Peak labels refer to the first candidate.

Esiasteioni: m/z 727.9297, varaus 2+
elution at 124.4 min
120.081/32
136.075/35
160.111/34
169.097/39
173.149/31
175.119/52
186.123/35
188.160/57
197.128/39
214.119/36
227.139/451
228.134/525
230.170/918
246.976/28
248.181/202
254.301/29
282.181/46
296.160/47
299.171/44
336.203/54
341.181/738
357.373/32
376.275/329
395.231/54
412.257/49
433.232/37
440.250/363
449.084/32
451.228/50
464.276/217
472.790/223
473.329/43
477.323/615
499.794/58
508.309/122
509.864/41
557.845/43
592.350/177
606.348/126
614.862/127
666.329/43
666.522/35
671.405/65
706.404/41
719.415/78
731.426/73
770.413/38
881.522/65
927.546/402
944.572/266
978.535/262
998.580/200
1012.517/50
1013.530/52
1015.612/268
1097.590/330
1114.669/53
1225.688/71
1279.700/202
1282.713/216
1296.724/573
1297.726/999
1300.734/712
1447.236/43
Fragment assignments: 230.170 (whole tag) | 341.181 (b3) | 477.323 (y2) | 228.134 (internal LN) | 227.139 (b2) | 927.546 (y6-NH3) | 440.250 (b4) | 376.275 (y1) | 1015.612 (y7) | 944.572 (y6) | 978.535 (b9) | 472.790 (y6++) | 464.276 (y6-NH3++) | 998.580 (y7-NH3) | 592.350 (y3) | 614.862 (y9++) | 606.348 (y9-NH3++) | 508.309 (y7++) | 719.415 (prec-NH3++) | 731.426 (y4-NH3) | 671.405 (y10++) | 499.794 (y7-NH3++) | 1114.669 (y8) | 412.257 (a4) | 557.845 (y8++) | 169.097 (internal AP) | 197.128 (internal PV) | 214.119 (internal NV) | 186.123 (internal NV-CO)
Sequence: (+42.01)-ALNVAPVRDTK(+229.16)
Probability: 0.99
Modifications: acetylation on the N-terminus and a TMT 6/10/11-plex tag on K11
Elemental formula: C61[13C]4H112N17[15N]O19
Explained intensity: 61%
Cleavages seen: 8 of 10
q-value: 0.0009
Protein match: Muscleblind-like protein 2 (MBNL2, Q5VZF2)
Location: 2-12
Taxon: Homo sapiens
Neutral mass: 1453.845 Da
Order not fixed by the main ion series: P6-R8

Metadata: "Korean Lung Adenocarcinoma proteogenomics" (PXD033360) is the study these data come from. The sample material stems from Homo sapiens. Recorded for this sample: material: lung tissue; clinical group: never-smoker lung adenocarcinoma without EGFR or ALK alteration; extract: tryptic peptides, high-pH reversed-phase fraction, global proteome; fraction: 8. The proteins underwent trypsin digestion. The instrument was Q Exactive, and the fragmentation method was HCD.